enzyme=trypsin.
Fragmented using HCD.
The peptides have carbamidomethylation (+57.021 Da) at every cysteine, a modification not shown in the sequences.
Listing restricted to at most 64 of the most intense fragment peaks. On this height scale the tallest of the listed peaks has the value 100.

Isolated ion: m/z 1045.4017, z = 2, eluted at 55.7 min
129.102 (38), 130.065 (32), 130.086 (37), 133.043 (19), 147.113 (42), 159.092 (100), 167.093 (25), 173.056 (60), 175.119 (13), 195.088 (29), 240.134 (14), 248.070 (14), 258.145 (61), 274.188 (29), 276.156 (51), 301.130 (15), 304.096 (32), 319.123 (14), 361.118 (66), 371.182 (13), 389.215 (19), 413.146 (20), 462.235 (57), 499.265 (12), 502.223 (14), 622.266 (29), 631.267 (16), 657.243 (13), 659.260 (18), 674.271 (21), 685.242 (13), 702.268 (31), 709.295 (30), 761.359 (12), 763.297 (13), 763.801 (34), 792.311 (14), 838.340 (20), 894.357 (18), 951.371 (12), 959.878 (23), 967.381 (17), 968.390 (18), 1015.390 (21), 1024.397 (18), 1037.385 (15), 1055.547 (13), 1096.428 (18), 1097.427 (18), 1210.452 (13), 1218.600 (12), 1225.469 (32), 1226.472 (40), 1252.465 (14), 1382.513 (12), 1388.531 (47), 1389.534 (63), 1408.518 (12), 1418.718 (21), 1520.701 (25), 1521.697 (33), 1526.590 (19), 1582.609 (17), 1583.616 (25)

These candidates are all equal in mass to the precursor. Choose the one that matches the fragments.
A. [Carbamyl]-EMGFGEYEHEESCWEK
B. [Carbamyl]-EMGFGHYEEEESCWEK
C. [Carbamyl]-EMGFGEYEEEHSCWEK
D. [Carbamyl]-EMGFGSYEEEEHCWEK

B, which is [Carbamyl]-EMGFGHYEEEESCWEK. A count of matched b and y ions gives 13 for A, 17 for B, 10 for C and 9 for D.

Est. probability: 99%
Identified fragments: 129.10 [y(1)-H2O], 130.09 [y(1)-NH3], 133.04 [immonium C(cam)], 147.11 [y(1)], 159.09 [immonium W], 167.09 [int. GH-CO], 173.06 [b(1)], 195.09 [int. GH], 248.07 [int. SC], 258.15 [y(2)-H2O], 276.16 [y(2)], 301.13 [int. HY], 304.10 [b(2)], 361.12 [b(3)], 462.24 [y(3)], 622.27 [y(4)], 674.27 [a(6)], 702.27 [b(6)], 709.30 [y(5)], 763.30 [y(11)(2+)], 838.34 [y(6)], 967.38 [y(7)], 968.39 [y(7) 13C], 1096.43 [y(8)], 1097.43 [y(8) 13C], 1225.47 [y(9)], 1226.47 [y(9) 13C], 1252.47 [b(10)], 1388.53 [y(10)], 1389.53 [y(10) 13C], 1582.61 [y(12)], 1583.62 [y(12) 13C]